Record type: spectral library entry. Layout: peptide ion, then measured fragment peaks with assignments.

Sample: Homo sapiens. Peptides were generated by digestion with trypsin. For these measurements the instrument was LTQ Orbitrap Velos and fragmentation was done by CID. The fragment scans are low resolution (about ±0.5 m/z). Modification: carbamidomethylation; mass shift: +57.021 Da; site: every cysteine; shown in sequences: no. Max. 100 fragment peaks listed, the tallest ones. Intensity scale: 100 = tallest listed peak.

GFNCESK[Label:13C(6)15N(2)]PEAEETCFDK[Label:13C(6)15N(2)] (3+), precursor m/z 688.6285
- 368.3[14]
- 400.3[7]
- 409.1[8]
- 413.2[8]
- 467.2[9]
- 538.2[7]
- 541.3[12]
- 542.2[9]
- 546.2[7]
- 556.2[9]
- 557.0[11]
- 558.1[12]
- 559.0[8]
- 569.1[9] <y9^2>
- 573.2[13]
- 575.4[7]
- 577.1[13] <y4>
- 578.3[9]
- 579.3[8]
- 582.7[11]
- 592.2[8]
- 593.3[12]
- 594.2[11]
- 595.3[8]
- 596.2[8]
- 604.2[7]
- 605.3[11]
- 608.3[27] <b5>
- 609.2[21]
- 611.3[7]
- 612.3[25]
- 613.3[10]
- 614.6[22]
- 615.6[12]
- 617.1[47] <y10^2>
- 617.9[34]
- 620.7[63]
- 635.6[21]
- 636.3[27]
- 639.5[7]
- 647.0[13]
- 648.1[19]
- 652.5[17]
- 653.4[32]
- 654.2[9]
- 655.1[12]
- 655.9[52]
- 657.0[41]
- 658.0[11]
- 660.3[12] <y5-H2O>
- 661.5[13]
- 662.5[7]
- 719.8[13]
- 728.9[73] <y12^2>
- 738.4[7]
- 739.5[7]
- 740.3[15]
- 741.4[12]
- 763.4[8]
- 765.4[9]
- 767.7[10]
- 781.0[8]
- 784.2[33]
- 785.0[26]
- 793.1[33] <y13^2>
- 794.0[42]
- 802.8[7]
- 807.3[32] <y6>
- 808.3[16] <y6 isotope>
- 809.2[7]
- 813.4[8] <b7-H2O>
- 815.3[8] <b14-H2O^2>
- 831.3[9] <b7>
- 853.5[11]
- 854.5[9]
- 864.5[14]
- 865.3[7]
- 873.4[100] <y14^2>
- 874.3[14]
- 878.4[11]
- 892.4[17]
- 893.4[15]
- 894.4[13]
- 900.4[13]
- 903.5[7]
- 913.4[15]
- 921.8[31]
- 930.4[93] <y15^2>
- 931.3[17]
- 936.3[23] <y7>
- 937.5[10] <y7 isotope>
- 1007.3[13] <y8>
- 1008.4[13]
- 1013.4[7]
- 1112.5[7]
- 1119.4[7] <y9-NH3>
- 1130.5[8]
- 1136.5[7] <y9>
- 1233.5[12] <y10>
- 1234.4[8] <y10 isotope>
Confidence: secure, 99%

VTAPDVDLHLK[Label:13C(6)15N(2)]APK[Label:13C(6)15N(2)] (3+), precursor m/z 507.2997
- 181.2[3]
- 183.1[4] <b2-H2O>
- 201.0[3] <b2>
- 215.1[2]
- 219.1[2]
- 254.2[5] <b3-H2O>
- 284.3[1]
- 321.6[1]
- 361.2[2]
- 363.8[2]
- 383.0[2]
- 384.5[2]
- 393.5[2]
- 394.2[2]
- 395.3[4]
- 402.8[5]
- 407.6[1]
- 411.2[6]
- 411.9[5] <y7^2>
- 415.4[2]
- 416.4[2]
- 417.0[10] <y11^3>
- 417.8[3]
- 418.9[2]
- 420.1[2]
- 422.3[2]
- 427.1[2]
- 433.3[2]
- 435.0[3]
- 437.3[2]
- 439.0[2]
- 440.7[12] <y12^3>
- 442.0[3]
- 448.3[2]
- 451.9[3]
- 454.2[2]
- 459.3[8] <y4>
- 460.3[2] <y4 isotope>
- 461.3[2]
- 462.1[3]
- 467.4[2]
- 468.4[2]
- 469.2[2]
- 471.2[4]
- 472.2[11]
- 473.0[2]
- 475.3[3]
- 476.5[4]
- 477.3[2]
- 478.0[2]
- 480.3[8]
- 481.2[3]
- 518.9[5] <y9^2>
- 525.6[2]
- 539.6[2]
- 555.1[6]
- 559.0[2]
- 562.3[2]
- 572.3[2]
- 576.4[5] <y10^2>
- 577.4[2]
- 590.4[2]
- 599.4[2] <b11^2>
- 603.3[4]
- 607.3[3]
- 611.1[2]
- 616.0[5]
- 617.1[2]
- 623.6[8]
- 624.9[82] <y11^2>
- 625.9[13]
- 651.3[6]
- 652.0[2]
- 659.4[14]
- 660.5[100] <y12^2>
- 661.5[15]
- 677.4[1]
- 683.0[2]
- 692.4[3]
- 701.7[2]
- 703.3[2]
- 704.3[2]
- 706.8[2]
- 709.6[4] <y6>
- 711.0[32] <y13^2>
- 711.9[4]
- 716.0[14]
- 717.1[2]
- 720.4[4]
- 721.5[2]
- 750.5[5]
- 805.4[4]
- 806.4[3]
- 822.4[2]
- 833.5[4]
- 834.4[3]
- 851.5[5]
- 852.5[2]
- 953.6[3]
- 997.5[2]
Confidence: secure, 99%

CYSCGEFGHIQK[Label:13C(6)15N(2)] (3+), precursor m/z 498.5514
- 248.2[4]
- 279.1[9]
- 283.2[5] <y2>
- 296.1[32] <a2>
- 297.2[6]
- 324.2[6] <b2>
- 368.4[5]
- 369.3[20] <y6^2>
- 370.3[5]
- 381.7[12]
- 384.4[7]
- 391.4[6]
- 394.4[4]
- 396.3[5] <y3>
- 397.3[9]
- 398.5[8]
- 409.6[5]
- 411.1[8] <b3>
- 412.4[7]
- 419.1[5]
- 424.5[4]
- 434.3[4]
- 435.3[5]
- 437.1[7]
- 441.0[9]
- 441.9[6]
- 444.2[4]
- 445.4[6]
- 451.0[4]
- 452.2[6]
- 453.2[7]
- 454.5[5]
- 455.3[5]
- 456.3[6]
- 460.2[4]
- 461.4[4]
- 462.3[24] <y8^2>
- 463.3[11]
- 464.2[5]
- 466.1[5]
- 467.0[4]
- 467.8[5]
- 470.3[6]
- 471.4[9]
- 472.2[6]
- 514.3[8]
- 533.4[13] <y4>
- 534.4[6]
- 540.9[11] <b9-H2O^2>
- 542.3[11] <y9^2>
- 553.3[5]
- 554.5[13]
- 555.3[11]
- 559.1[5]
- 563.3[16]
- 564.3[14]
- 565.0[11]
- 573.2[6]
- 576.5[10]
- 577.3[8]
- 578.3[6]
- 579.5[5]
- 580.6[5]
- 581.3[30]
- 582.3[8]
- 583.4[5]
- 584.4[11]
- 585.9[100] <y10^2>
- 586.8[15]
- 588.0[4]
- 590.3[19] <y5>
- 591.3[6] <y5 isotope>
- 597.0[5]
- 602.3[5]
- 604.4[6]
- 606.4[4]
- 610.2[5]
- 614.4[6]
- 630.3[5]
- 631.4[5]
- 639.2[9]
- 640.0[8]
- 641.1[5]
- 662.3[6]
- 667.5[15] <y11^2>
- 668.4[4]
- 670.6[7]
- 673.4[4]
- 679.4[6]
- 719.4[5]
- 737.5[18] <y6>
- 738.5[9] <y6 isotope>
- 739.3[9]
- 740.3[4]
- 757.2[5] <b6>
- 759.4[6]
- 780.4[5]
- 824.3[8]
- 825.3[5]
- 923.5[8] <y8>
Confidence: secure, 99%

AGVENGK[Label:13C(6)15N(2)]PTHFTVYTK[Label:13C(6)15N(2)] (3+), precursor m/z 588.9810
- 355.1[10]
- 444.3[12]
- 452.3[12]
- 453.3[10]
- 456.7[9]
- 470.4[11]
- 471.4[9]
- 479.3[13]
- 480.2[16]
- 486.2[11]
- 499.3[23]
- 500.2[15]
- 501.3[19]
- 502.2[9]
- 503.3[10]
- 504.5[10]
- 506.4[10]
- 507.4[37]
- 509.5[15]
- 510.5[12]
- 511.2[16]
- 513.2[16]
- 519.5[9]
- 522.9[10]
- 526.2[12]
- 527.5[13]
- 528.1[11] <b6>
- 530.8[13]
- 535.1[17]
- 536.1[19]
- 536.7[24]
- 540.1[10]
- 541.0[13]
- 542.2[17]
- 543.2[19]
- 544.4[23]
- 545.5[23]
- 546.4[41] <y14^3>
- 547.7[75]
- 548.8[9]
- 551.2[32] <y9^2>
- 552.3[16]
- 553.6[100]
- 554.3[28]
- 555.1[11]
- 557.0[23]
- 557.7[23]
- 559.3[20]
- 560.1[13]
- 561.1[21]
- 562.2[38]
- 563.0[9]
- 604.2[10]
- 607.3[11]
- 616.4[9]
- 617.4[9]
- 618.4[15]
- 619.4[30] <y5 or y10^2>
- 629.7[11]
- 635.3[24]
- 636.2[26]
- 638.5[20]
- 643.4[9]
- 646.9[9]
- 647.9[34] <y11^2>
- 649.9[9]
- 661.3[9]
- 679.6[24]
- 685.5[20]
- 696.3[30]
- 697.3[15]
- 698.3[10]
- 703.6[20]
- 704.9[84] <y12^2>
- 723.2[21]
- 742.5[14]
- 752.0[22]
- 758.4[12]
- 759.6[15]
- 760.6[62]
- 761.4[13]
- 766.5[71] <y6>
- 767.4[16] <y6 isotope>
- 768.4[14]
- 769.5[97] <y13^2>
- 770.4[15]
- 797.5[9]
- 810.3[9]
- 818.6[15]
- 819.6[9]
- 847.4[12]
- 849.3[10]
- 902.4[10]
- 903.4[9]
- 914.4[12]
- 958.5[18]
- 959.5[33]
- 960.4[12]
- 1101.5[33] <y9>
- 1102.4[27] <y9 isotope>
Confidence: secure, 99%

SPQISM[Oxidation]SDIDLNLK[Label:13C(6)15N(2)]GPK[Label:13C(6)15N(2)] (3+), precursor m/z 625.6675
- 221.1[13]
- 295.1[13]
- 369.3[8]
- 370.1[10]
- 393.3[15]
- 445.3[9] <y4>
- 450.6[9]
- 463.3[9]
- 478.4[8]
- 485.3[26]
- 494.8[10]
- 506.9[25]
- 512.2[8]
- 514.4[8]
- 537.4[11]
- 542.2[12]
- 547.9[16]
- 551.3[11]
- 552.3[8]
- 555.1[9]
- 558.3[32] <y5>
- 559.1[9]
- 560.9[22]
- 563.1[12]
- 565.0[11] <y10^2>
- 567.1[14]
- 568.3[9]
- 569.5[14]
- 570.3[16]
- 575.5[10]
- 577.0[12]
- 579.1[10]
- 580.4[14]
- 581.3[10]
- 582.3[9]
- 583.3[12]
- 584.5[9]
- 586.4[24]
- 587.3[9]
- 588.5[13]
- 590.4[23]
- 591.0[22]
- 592.2[16]
- 593.8[23]
- 595.0[28]
- 595.9[15]
- 596.9[48] <y16^3>
- 598.1[9]
- 599.2[40]
- 642.5[10]
- 650.2[10]
- 662.3[8]
- 672.5[20] <y6>
- 673.3[12]
- 682.3[11]
- 685.1[17]
- 689.3[10]
- 693.5[34]
- 694.4[9]
- 698.5[10]
- 699.8[9]
- 701.1[9]
- 703.4[9]
- 708.3[8]
- 712.5[8]
- 715.0[10]
- 716.3[19]
- 721.4[9]
- 722.4[9]
- 725.4[100] <y13^2>
- 726.4[11]
- 727.5[11]
- 732.9[8]
- 738.3[11]
- 749.7[19]
- 750.6[14]
- 752.7[11]
- 760.9[10]
- 762.0[9]
- 762.8[9]
- 764.4[12]
- 766.5[12]
- 772.7[11]
- 776.3[10]
- 777.4[9]
- 778.3[13]
- 782.0[57] <y14^2>
- 785.4[10] <y7>
- 786.7[11]
- 789.3[12]
- 805.6[8]
- 832.6[11]
- 833.6[8]
- 837.5[26]
- 838.4[10]
- 846.3[23]
- 854.6[14]
- 862.6[9]
- 900.5[23] <y8>
- 901.5[9] <y8 isotope>
Confidence: secure, 99%

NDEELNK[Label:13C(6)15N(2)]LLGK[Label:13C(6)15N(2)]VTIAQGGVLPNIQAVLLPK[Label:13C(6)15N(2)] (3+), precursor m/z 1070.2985
- 453.2[10]
- 488.2[12] <b4>
- 507.1[13]
- 524.3[10]
- 601.2[14] <b5>
- 623.0[9]
- 736.4[27]
- 737.5[8]
- 792.1[7]
- 819.5[8]
- 821.7[8]
- 832.5[11]
- 833.5[10]
- 849.5[13]
- 850.6[10]
- 878.7[13]
- 891.8[15]
- 892.8[12]
- 899.8[8]
- 900.7[9]
- 912.8[8]
- 919.6[7]
- 933.4[11]
- 946.6[11]
- 947.5[18]
- 948.8[8]
- 962.7[8]
- 963.8[11]
- 964.6[22] <b8>
- 975.7[9]
- 979.0[9]
- 984.9[15]
- 990.4[11]
- 991.3[8]
- 996.7[9]
- 998.9[10] <b19^2>
- 999.7[11]
- 1003.4[9]
- 1027.4[20]
- 1028.5[11]
- 1032.6[23]
- 1033.9[14]
- 1034.6[13]
- 1037.6[8]
- 1038.5[10] <y20^2>
- 1039.7[8]
- 1077.5[26] <b9>
- 1078.6[16] <b9 isotope>
- 1099.6[7]
- 1100.7[100] <y10>
- 1101.6[48] <y10 isotope>
- 1102.7[16]
- 1114.9[8]
- 1123.8[10]
- 1131.0[10]
- 1135.8[13]
- 1147.8[10]
- 1150.3[8]
- 1152.8[11]
- 1160.5[7] <b22^2>
- 1166.6[8]
- 1167.7[9]
- 1176.6[12]
- 1180.1[9] <y23^2>
- 1182.1[19]
- 1204.6[7]
- 1213.7[70] <y11>
- 1214.8[21] <y11 isotope>
- 1215.8[12]
- 1225.9[8]
- 1226.7[7]
- 1231.5[8]
- 1245.8[7]
- 1254.7[7]
- 1257.3[7]
- 1283.9[7]
- 1289.9[7]
- 1313.0[9] <y12>
- 1317.4[10]
- 1341.3[10]
- 1366.4[14] <b26^2>
- 1367.2[9]
- 1369.9[30] <y13>
- 1370.8[17] <y13 isotope>
- 1371.9[7]
- 1396.0[9]
- 1408.9[13] <y14-H2O>
- 1409.6[10]
- 1426.9[32] <y14>
- 1427.8[26] <y14 isotope>
- 1428.8[11]
- 1470.7[9] <b13>
- 1480.1[14]
- 1480.9[11]
- 1483.0[8]
- 1539.8[8]
- 1557.0[7]
- 1583.8[10] <b14>
- 1584.9[9] <b14 isotope>
- 1626.0[18] <y16>
Confidence: secure, 99%